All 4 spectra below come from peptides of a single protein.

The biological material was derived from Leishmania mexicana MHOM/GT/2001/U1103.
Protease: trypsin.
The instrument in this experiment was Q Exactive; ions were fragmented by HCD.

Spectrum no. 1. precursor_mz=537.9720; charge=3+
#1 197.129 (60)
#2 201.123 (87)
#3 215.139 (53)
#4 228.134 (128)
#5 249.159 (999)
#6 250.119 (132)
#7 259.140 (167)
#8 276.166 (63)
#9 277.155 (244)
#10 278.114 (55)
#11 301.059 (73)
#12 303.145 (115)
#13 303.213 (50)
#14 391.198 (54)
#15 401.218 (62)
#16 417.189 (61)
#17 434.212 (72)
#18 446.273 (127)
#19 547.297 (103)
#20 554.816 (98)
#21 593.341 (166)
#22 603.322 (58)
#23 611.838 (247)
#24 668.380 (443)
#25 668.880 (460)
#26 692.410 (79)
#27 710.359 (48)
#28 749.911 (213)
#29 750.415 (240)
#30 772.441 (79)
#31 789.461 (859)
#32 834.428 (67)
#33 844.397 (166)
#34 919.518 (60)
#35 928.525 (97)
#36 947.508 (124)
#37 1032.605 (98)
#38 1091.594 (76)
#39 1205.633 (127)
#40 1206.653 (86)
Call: LYINYRPVFGITR 99%
Ions assigned:
#1 197.129 (60) int. PV
#2 201.123 (87) ?
#3 215.139 (53) int. IT
#4 228.134 (128) int. IN
#5 249.159 (999) a2+
#6 250.119 (132) int. NY-CO
#7 259.140 (167) ?
#8 276.166 (63) y2+
#9 277.155 (244) b2+
#10 278.114 (55) int. NY
#11 301.059 (73) ?
#12 303.145 (115) ?
#13 303.213 (50) ?
#14 391.198 (54) int. YIN
#15 401.218 (62) int. PVFG
#16 417.189 (61) ?
#17 434.212 (72) int. NYR
#18 446.273 (127) y4+
#19 547.297 (103) int. INYR
#20 554.816 (98) y9++
#21 593.341 (166) y5+
#22 603.322 (58) b10-H2O++
#23 611.838 (247) y10++
#24 668.380 (443) y11++
#25 668.880 (460) b11++
#26 692.410 (79) y6+
#27 710.359 (48) ?
#28 749.911 (213) y12++
#29 750.415 (240) y12++ 13C
#30 772.441 (79) y7-NH3+
#31 789.461 (859) y7+
#32 834.428 (67) ?
#33 844.397 (166) ?
#34 919.518 (60) ?
#35 928.525 (97) ?
#36 947.508 (124) ?
#37 1032.605 (98) ?
#38 1091.594 (76) y9-NH3+
#39 1205.633 (127) ?
#40 1206.653 (86) ?

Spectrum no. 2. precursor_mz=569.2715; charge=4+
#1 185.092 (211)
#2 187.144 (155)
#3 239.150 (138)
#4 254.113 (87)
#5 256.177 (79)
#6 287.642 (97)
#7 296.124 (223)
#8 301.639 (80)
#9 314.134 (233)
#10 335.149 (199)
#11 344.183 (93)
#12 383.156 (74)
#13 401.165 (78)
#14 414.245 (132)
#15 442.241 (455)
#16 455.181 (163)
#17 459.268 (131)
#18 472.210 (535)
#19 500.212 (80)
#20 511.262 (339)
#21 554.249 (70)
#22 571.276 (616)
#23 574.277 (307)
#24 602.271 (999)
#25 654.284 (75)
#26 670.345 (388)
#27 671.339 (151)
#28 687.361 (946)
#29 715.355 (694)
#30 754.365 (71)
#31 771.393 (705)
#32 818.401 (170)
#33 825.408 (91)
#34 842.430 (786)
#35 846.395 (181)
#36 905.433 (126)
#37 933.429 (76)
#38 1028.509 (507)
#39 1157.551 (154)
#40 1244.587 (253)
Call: VRGEC[Carbamidomethyl]IMSPSEWATVVHC[Carbamidomethyl]R 99%
Ions assigned:
#1 185.092 (211) int. SP
#2 187.144 (155) ?
#3 239.150 (138) b2-NH3+
#4 254.113 (87) ?
#5 256.177 (79) b2+
#6 287.642 (97) ?
#7 296.124 (223) int. PSE-H2O
#8 301.639 (80) b5++
#9 314.134 (233) int. PSE
#10 335.149 (199) y2+
#11 344.183 (93) ?
#12 383.156 (74) ?
#13 401.165 (78) int. SPSE
#14 414.245 (132) a4+
#15 442.241 (455) b4+
#16 455.181 (163) y3-NH3+
#17 459.268 (131) ?
#18 472.210 (535) y3+
#19 500.212 (80) int. PSEW
#20 511.262 (339) ?
#21 554.249 (70) y4-NH3+
#22 571.276 (616) y4+
#23 574.277 (307) a5+
#24 602.271 (999) b5+
#25 654.284 (75) ?
#26 670.345 (388) y5+
#27 671.339 (151) ?
#28 687.361 (946) a6+
#29 715.355 (694) b6+
#30 754.365 (71) y6-NH3+
#31 771.393 (705) y6+
#32 818.401 (170) a7+
#33 825.408 (91) y7-NH3+
#34 842.430 (786) y7+
#35 846.395 (181) b7+
#36 905.433 (126) a8+
#37 933.429 (76) b8+
#38 1028.509 (507) y8+
#39 1157.551 (154) y9+
#40 1244.587 (253) y10+

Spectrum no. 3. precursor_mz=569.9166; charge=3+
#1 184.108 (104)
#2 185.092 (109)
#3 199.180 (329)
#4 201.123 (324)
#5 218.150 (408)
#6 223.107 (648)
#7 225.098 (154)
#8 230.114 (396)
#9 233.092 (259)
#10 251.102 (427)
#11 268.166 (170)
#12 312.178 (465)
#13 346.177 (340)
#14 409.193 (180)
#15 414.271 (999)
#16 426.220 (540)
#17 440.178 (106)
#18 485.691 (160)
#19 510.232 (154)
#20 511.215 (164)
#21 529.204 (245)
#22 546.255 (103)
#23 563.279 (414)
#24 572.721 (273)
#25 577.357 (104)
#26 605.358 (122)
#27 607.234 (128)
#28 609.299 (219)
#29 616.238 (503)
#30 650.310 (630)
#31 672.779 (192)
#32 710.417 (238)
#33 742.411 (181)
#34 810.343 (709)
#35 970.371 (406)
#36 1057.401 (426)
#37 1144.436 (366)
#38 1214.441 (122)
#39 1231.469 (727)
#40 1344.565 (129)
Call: YSIISSSC[Carbamidomethyl]C[Carbamidomethyl]SHNHR 99%
Ions assigned:
#1 184.108 (104) ?
#2 185.092 (109) ?
#3 199.180 (329) ?
#4 201.123 (324) int. SI
#5 218.150 (408) ?
#6 223.107 (648) a2+
#7 225.098 (154) int. SH
#8 230.114 (396) ?
#9 233.092 (259) b2-H2O+
#10 251.102 (427) b2+
#11 268.166 (170) ?
#12 312.178 (465) y2+
#13 346.177 (340) b3-H2O+
#14 409.193 (180) y3-NH3+
#15 414.271 (999) ?
#16 426.220 (540) y3+
#17 440.178 (106) ?
#18 485.691 (160) y7++
#19 510.232 (154) ?
#20 511.215 (164) ?
#21 529.204 (245) y8++
#22 546.255 (103) y4-NH3+
#23 563.279 (414) y4+
#24 572.721 (273) y9++
#25 577.357 (104) ?
#26 605.358 (122) ?
#27 607.234 (128) y10-H2O++
#28 609.299 (219) ?
#29 616.238 (503) y10++
#30 650.310 (630) y5+
#31 672.779 (192) y11++
#32 710.417 (238) ?
#33 742.411 (181) ?
#34 810.343 (709) y6+
#35 970.371 (406) y7+
#36 1057.401 (426) y8+
#37 1144.436 (366) y9+
#38 1214.441 (122) y10-NH3+
#39 1231.469 (727) y10+
#40 1344.565 (129) ?

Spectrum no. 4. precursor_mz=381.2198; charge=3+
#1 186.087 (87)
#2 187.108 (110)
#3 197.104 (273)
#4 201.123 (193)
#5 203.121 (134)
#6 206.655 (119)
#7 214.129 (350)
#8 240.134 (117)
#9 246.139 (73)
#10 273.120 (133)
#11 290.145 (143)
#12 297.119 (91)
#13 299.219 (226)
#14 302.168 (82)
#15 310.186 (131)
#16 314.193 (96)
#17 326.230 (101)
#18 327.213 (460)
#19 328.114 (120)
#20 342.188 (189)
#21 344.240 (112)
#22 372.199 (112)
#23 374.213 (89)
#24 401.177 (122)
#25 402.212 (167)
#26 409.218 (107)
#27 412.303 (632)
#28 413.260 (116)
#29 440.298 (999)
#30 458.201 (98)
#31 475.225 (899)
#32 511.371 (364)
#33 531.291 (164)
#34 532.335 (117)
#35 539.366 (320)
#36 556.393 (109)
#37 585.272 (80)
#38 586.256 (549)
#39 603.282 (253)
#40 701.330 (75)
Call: GRLIVQGQDR 99%
Ions assigned:
#1 186.087 (87) int. QG
#2 187.108 (110) ?
#3 197.104 (273) b2-NH3+
#4 201.123 (193) ?
#5 203.121 (134) ?
#6 206.655 (119) ?
#7 214.129 (350) b2+
#8 240.134 (117) ?
#9 246.139 (73) ?
#10 273.120 (133) y2-NH3+
#11 290.145 (143) y2+
#12 297.119 (91) ?
#13 299.219 (226) a3+
#14 302.168 (82) ?
#15 310.186 (131) b3-NH3+
#16 314.193 (96) ?
#17 326.230 (101) ?
#18 327.213 (460) b3+
#19 328.114 (120) ?
#20 342.188 (189) ?
#21 344.240 (112) ?
#22 372.199 (112) ?
#23 374.213 (89) ?
#24 401.177 (122) y3-NH3+
#25 402.212 (167) ?
#26 409.218 (107) ?
#27 412.303 (632) a4+
#28 413.260 (116) ?
#29 440.298 (999) b4+
#30 458.201 (98) y4-NH3+
#31 475.225 (899) y4+
#32 511.371 (364) a5+
#33 531.291 (164) ?
#34 532.335 (117) ?
#35 539.366 (320) b5+
#36 556.393 (109) ?
#37 585.272 (80) y5-H2O+
#38 586.256 (549) y5-NH3+
#39 603.282 (253) y5+
#40 701.330 (75) ?

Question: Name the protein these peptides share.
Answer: Cilia- and flagella-associated protein 251 (LMXM_25_1600, E9AXP0).

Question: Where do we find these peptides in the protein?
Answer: YSIISSSCCSHNHR (87-100), GRLIVQGQDR (480-489), VRGECIMSPSEWATVVHCR (915-933), LYINYRPVFGITR (1042-1054).

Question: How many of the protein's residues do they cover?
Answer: 56 of 1171 residues, which is 5%.